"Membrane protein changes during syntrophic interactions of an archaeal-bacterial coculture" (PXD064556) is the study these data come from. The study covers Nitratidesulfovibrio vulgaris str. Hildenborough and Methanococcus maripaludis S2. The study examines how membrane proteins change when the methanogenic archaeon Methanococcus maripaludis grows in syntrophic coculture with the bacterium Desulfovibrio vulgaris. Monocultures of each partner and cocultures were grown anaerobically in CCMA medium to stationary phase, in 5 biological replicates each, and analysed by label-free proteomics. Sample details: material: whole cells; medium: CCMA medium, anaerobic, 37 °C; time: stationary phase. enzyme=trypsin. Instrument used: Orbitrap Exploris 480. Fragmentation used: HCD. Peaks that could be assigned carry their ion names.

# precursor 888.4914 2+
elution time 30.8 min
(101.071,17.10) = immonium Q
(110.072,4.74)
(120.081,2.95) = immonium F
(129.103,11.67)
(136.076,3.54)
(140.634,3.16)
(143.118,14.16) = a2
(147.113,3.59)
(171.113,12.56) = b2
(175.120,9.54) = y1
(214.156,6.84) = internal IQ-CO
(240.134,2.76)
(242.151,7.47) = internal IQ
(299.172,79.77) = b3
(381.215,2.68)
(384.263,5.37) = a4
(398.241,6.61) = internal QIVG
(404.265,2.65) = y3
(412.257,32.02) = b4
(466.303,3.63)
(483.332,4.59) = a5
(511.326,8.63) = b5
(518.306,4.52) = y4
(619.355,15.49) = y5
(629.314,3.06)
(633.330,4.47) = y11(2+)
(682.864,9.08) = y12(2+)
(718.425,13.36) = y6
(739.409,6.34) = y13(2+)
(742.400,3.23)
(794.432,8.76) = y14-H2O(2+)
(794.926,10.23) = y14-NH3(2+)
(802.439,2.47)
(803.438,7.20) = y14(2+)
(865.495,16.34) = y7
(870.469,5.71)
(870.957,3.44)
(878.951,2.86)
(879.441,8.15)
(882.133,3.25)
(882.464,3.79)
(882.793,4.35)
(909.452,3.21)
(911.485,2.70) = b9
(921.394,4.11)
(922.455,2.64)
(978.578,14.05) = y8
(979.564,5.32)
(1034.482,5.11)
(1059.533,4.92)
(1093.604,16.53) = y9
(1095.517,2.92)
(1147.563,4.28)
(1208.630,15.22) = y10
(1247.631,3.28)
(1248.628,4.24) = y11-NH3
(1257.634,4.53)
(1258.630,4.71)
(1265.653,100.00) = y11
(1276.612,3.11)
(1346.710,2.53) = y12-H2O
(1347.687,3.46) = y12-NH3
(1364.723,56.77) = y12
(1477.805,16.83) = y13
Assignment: GIQIVGDDLFVTNTKR, 99%
PTMs: none | Formula: C78H130N22O25 | Precursor error: +5.9 ppm | Bonds covered: 13 of 15 | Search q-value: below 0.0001 | Species: Methanococcus maripaludis